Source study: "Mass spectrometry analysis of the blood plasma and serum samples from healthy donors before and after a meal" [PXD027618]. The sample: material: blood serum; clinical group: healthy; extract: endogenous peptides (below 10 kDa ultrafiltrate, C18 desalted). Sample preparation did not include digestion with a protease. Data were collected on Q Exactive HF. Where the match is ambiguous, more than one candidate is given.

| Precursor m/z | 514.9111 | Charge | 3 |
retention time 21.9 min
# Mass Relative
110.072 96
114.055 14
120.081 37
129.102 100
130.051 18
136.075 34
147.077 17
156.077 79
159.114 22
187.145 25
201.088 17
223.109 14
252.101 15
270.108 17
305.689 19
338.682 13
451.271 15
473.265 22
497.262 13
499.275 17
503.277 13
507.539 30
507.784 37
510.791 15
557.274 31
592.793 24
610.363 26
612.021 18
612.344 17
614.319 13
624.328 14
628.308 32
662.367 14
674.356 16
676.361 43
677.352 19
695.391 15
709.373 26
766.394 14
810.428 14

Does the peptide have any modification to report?
Yes. The peptide carries the following: acetylation on the N-terminus.

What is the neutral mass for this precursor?
Multiplying (m/z − 1.00728) by 3 gives a neutral mass of 1541.711 Da.

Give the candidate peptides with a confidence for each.
(+42.01)-ASSAASSEHFEKLH
Estimated probability: 99%

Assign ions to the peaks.
y_1 = 156.077 | y_6 = 810.428 | y_9^2 = 557.274 | y_10^2 = 592.793 | y_11^2 = 628.308 | b_1 = 114.055 | b_2 = 201.088 | b_3-H2O = 270.108 | imm H = 110.072 | imm F = 120.081

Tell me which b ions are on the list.
b1 and b2.

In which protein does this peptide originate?
Vesicle transport through interaction with t-SNAREs homolog 1B (VTI1B, Q9UEU0), residues 2 to 15.

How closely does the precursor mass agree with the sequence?
The expected m/z is 514.9110, making the error +0.3 ppm.